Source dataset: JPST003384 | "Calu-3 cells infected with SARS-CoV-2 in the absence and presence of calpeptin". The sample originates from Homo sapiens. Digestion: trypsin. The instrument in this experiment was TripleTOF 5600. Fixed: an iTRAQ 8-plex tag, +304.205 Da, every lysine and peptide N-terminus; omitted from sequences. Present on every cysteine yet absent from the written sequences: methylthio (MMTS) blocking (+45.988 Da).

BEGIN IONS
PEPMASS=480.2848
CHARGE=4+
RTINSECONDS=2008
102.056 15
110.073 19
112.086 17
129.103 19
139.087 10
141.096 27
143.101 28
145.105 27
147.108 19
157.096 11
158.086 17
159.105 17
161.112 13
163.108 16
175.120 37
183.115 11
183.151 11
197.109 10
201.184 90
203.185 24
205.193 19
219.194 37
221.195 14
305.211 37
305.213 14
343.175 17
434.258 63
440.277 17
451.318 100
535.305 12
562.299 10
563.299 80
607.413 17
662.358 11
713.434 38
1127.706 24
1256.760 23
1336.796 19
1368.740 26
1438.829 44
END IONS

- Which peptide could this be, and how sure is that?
  EEVEGRPPIGVK (confident)

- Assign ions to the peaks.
  y1 (451.318); b2 (563.299); b1 (434.258); b10 (1368.740); y8 (1127.706); y9 (1256.760); y3 (607.413); int(EGR) (343.175); immonium R-NH3 (112.086); immonium E (102.056); whole tag (305.213); a2 (535.305); b3 (662.358)